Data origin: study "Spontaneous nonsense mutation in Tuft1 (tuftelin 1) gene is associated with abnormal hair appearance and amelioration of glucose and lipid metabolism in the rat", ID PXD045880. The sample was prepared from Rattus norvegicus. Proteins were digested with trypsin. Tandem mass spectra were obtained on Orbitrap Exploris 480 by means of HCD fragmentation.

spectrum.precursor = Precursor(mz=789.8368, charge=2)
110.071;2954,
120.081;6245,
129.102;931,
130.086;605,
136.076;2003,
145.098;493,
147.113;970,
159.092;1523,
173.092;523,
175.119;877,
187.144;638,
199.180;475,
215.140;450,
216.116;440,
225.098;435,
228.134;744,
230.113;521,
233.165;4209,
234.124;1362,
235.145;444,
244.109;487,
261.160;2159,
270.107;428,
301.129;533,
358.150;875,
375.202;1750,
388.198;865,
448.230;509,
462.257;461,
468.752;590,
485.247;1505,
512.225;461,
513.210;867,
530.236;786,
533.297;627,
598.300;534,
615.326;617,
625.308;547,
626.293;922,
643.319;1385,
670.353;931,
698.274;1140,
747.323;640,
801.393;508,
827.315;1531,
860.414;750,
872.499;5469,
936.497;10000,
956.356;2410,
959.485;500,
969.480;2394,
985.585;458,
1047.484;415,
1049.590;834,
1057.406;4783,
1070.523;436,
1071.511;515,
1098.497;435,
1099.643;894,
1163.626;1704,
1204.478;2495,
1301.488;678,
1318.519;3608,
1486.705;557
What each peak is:
175.119  y1 +R
448.230  y3 +SW
698.274  y5 +C(+45.99)T
827.315  y6 +E
956.356  y7 +E
1057.406  y8 +T
1204.478  y9 +F
1318.519  y10 +N
261.160  b2 +FL
375.202  b3 +N
1301.488  y10-NH3
233.165  a2
120.081  Imm-F
159.092  Imm-W
Potential peptides: {"FLNFTEEC(+45.99)TSWR": "99%"}
Elemental formula: C70H99N17O21S2; Error: -3.3 ppm; Backbone bonds with an ion: 8 of 11; Neutral mass: 1577.659 Da; Residues the ladder does not order: F1-L2, C8-T9, S10-W11